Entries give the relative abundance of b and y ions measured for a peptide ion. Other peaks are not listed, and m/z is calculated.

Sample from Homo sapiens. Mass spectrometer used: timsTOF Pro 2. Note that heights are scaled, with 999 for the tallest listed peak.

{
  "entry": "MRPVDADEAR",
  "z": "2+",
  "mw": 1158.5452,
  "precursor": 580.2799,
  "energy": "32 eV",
  "peakList": {"246.156": [790, "y2"],"288.149": [465, "b2"],"375.199": [616, "y3"],"490.226": [523, "y4"],"561.263": [837, "y5"],"599.297": [267, "b5"],"670.334": [488, "b6"],"676.290": [174, "y6"],"785.361": [465, "b7"],"872.411": [999, "y8"],"914.404": [500, "b8"],"985.441": [279, "b9"]}
}

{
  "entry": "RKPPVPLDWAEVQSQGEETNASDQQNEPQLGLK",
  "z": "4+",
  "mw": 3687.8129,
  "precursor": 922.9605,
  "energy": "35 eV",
  "peakList": {"260.197": [317, "y2"],"317.218": [359, "y3"],"328.211": [772, "y6(2+)"],"394.761": [215, "b7(2+)"],"430.302": [640, "y4"],"449.753": [425, "y8(2+)"],"452.274": [526, "b8(2+)"],"513.783": [455, "y9(2+)"],"545.314": [155, "b9(2+)"],"558.361": [269, "y5"],"577.812": [335, "y10(2+)"],"578.377": [323, "b5"],"580.832": [485, "b10(2+)"],"635.325": [359, "y11(2+)"],"645.354": [377, "b11(2+)"],"655.414": [999, "y6"],"678.841": [155, "y12(2+)"],"694.888": [287, "b12(2+)"],"714.360": [263, "y13(2+)"],"758.917": [197, "b13(2+)"],"771.381": [293, "y14(2+)"],"784.456": [161, "y7"],"788.514": [239, "b7"],"866.462": [377, "b15(2+)"],"886.427": [245, "y16(2+)"],"894.973": [323, "b16(2+)"],"898.499": [353, "y8"],"903.541": [66, "b8"],"959.495": [132, "b17(2+)"],"1024.016": [287, "b18(2+)"],"1026.558": [78, "y9"],"1074.540": [311, "b19(2+)"],"1154.616": [257, "y10"],"1167.080": [227, "b21(2+)"],"1200.567": [377, "y22(2+)"],"1210.596": [78, "b22(2+)"],"1268.109": [174, "b23(2+)"],"1269.643": [245, "y11"],"1356.675": [60, "y12"]}
}

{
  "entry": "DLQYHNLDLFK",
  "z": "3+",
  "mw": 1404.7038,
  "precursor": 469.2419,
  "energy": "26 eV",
  "peakList": {"294.181": [456, "y2"],"407.265": [736, "y3"],"443.743": [999, "y7(2+)"],"522.292": [736, "y4"],"525.274": [981, "y8(2+)"],"589.304": [894, "y9(2+)"],"645.846": [175, "y10(2+)"],"749.419": [386, "y6"],"771.342": [403, "b6"],"886.478": [456, "y7"]}
}

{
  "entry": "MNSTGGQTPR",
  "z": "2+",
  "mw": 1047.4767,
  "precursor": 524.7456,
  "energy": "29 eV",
  "peakList": {"246.091": [135, "b2"],"272.172": [688, "y2"],"333.123": [472, "b3"],"373.219": [419, "y3"],"558.299": [999, "y5"],"615.321": [621, "y6"],"716.369": [635, "y7"],"803.401": [621, "y8"],"917.444": [607, "y9"]}
}